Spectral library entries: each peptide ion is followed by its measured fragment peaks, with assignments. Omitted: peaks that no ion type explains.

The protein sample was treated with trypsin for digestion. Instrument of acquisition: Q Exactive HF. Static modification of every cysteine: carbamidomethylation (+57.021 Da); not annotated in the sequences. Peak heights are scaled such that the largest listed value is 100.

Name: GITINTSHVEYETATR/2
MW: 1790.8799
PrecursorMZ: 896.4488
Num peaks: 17
175.118 44 y1+
254.148 31 b3-H2O+
272.159 62 b3+
448.250 17 y4+
704.324 22 y12++
740.354 21 y6+
760.870 8 y13++
811.390 33 y14++
811.894 38 y14++ M+1
869.395 69 y7+
887.439 31 precursor-H2O++
887.936 72 precursor-NH3++
968.467 56 y8+
1105.523 65 y9+
1192.551 88 y10+
1293.597 54 y11+
1407.647 100 y12+
Confidence: 0.99

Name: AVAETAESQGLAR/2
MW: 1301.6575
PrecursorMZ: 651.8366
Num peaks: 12
143.117 58 a2+
171.112 65 b2+
175.118 100 y1+
201.086 31 int. AE
242.149 20 b3+
246.155 18 y2+
416.261 8 y4+
631.351 32 y6+
760.391 67 y7+
831.428 60 y8+
932.475 61 y9+
1132.551 36 y11+
Confidence: 0.99

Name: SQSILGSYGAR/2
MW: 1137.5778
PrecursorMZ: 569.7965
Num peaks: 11
175.118 23 y1+
199.071 10 b2-NH3+
201.122 10 int. SI
216.097 58 b2+
285.118 41 b3-H2O+
303.129 22 b3+
398.201 11 b4-H2O+
610.291 91 y6+
723.375 95 y7+
836.456 27 y8+
923.491 100 y9+
Confidence: 0.95